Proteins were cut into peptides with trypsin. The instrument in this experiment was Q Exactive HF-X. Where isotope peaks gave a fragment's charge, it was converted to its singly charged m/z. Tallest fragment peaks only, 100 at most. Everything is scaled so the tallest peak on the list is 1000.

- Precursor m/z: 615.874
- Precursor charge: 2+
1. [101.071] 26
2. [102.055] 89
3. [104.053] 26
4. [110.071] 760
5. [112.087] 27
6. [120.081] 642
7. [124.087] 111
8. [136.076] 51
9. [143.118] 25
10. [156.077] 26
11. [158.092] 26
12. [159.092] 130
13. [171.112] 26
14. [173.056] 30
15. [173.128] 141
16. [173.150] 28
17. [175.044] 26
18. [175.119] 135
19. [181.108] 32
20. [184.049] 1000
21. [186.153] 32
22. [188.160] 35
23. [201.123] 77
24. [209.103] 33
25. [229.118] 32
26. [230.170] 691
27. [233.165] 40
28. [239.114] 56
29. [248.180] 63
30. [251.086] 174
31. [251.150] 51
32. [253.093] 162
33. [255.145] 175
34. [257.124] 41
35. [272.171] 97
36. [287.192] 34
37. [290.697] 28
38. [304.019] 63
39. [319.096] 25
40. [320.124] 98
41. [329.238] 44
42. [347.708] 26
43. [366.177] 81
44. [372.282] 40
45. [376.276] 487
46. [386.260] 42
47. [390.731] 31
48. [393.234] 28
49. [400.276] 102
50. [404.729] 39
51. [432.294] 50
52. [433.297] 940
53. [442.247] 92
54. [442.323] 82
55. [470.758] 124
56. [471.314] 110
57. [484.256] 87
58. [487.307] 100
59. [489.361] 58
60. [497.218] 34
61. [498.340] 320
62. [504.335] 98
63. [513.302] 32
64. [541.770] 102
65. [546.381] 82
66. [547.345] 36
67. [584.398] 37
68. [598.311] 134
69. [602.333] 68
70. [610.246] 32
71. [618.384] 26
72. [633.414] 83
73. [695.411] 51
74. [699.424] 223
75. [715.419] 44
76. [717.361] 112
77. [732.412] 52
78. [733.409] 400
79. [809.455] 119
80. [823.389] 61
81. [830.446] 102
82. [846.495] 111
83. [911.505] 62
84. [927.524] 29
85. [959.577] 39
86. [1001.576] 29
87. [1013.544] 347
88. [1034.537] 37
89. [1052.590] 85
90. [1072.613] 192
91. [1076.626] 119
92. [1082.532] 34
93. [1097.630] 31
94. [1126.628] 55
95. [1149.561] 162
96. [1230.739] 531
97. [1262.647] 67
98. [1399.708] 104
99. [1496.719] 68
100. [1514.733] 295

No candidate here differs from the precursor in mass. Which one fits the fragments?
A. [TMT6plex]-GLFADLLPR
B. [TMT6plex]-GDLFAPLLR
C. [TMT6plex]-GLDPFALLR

A
A count of matched b and y ions gives 10 for A, 5 for B and 4 for C.

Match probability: 99%
Interpreted peaks:
- 112.087: imm. R-NH3
- 120.081: imm. F
- 158.092: y1-NH3+
- 175.119: y1+
- 230.170: cleaved tag
- 255.145: y2-NH3+
- 272.171: y2+
- 287.192: b1+
- 372.282: a2+
- 400.276: b2+
- 498.340: y4+
- 547.345: b3+
- 618.384: b4+
- 733.409: b5+
- 846.495: b6+
- 927.524: y8-NH3+
- 959.577: b7+
- 1230.739: precursor+